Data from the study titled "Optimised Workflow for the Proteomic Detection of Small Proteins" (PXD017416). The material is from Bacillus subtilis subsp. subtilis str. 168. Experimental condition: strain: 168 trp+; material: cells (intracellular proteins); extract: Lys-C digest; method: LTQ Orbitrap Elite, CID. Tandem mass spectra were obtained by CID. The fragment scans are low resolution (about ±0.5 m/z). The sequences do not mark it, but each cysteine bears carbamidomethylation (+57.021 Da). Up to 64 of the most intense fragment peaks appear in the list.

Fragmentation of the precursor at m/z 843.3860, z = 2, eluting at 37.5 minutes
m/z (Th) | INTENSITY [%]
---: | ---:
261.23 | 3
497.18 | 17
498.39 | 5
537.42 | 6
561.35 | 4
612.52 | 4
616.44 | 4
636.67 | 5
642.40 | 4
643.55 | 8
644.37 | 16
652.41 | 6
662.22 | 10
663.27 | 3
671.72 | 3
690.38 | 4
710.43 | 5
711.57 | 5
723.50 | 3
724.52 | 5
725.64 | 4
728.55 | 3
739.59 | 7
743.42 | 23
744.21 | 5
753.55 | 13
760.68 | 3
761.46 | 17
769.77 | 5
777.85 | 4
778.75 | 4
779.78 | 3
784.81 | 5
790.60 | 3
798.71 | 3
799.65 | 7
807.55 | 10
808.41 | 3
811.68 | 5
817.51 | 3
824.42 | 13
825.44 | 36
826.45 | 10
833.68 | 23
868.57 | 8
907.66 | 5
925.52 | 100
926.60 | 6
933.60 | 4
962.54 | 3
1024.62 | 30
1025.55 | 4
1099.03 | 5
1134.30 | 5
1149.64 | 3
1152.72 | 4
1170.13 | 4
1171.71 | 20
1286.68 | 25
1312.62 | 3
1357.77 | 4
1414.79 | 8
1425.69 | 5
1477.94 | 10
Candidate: EAAGADFVGDTDYINK (99%)
PTMs: none; Formula: C73H108N18O28; Calculated monoisotopic mass: 1684.7580 Da; Share of listed intensity explained: 57%; Cleavages seen: 12 of 15; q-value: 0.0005; Protein match: Large ribosomal subunit protein uL1 (rplA, Q06797); Location: 88-103; Species: Bacillus subtilis; Precursor neutral mass: 1684.757 Da; Specificity: one end was not made by the enzyme
Fragment ions: 261.23 (y2); 497.18 (b6-H2O); 537.42 (y4); 644.37 (b7-H2O); 652.41 (y5); 662.22 (b7); 663.27 (b7+i); 743.42 (b8-H2O or y14^2); 753.55 (y6); 761.46 (b8); 868.57 (y7); 925.52 (y8); 926.60 (y8+i); 933.60 (b10); 1024.62 (y9); 1025.55 (y9+i); 1149.64 (b12); 1171.71 (y10); 1286.68 (y11); 1312.62 (b13); 1357.77 (y12); 1414.79 (y13); 1425.69 (b14)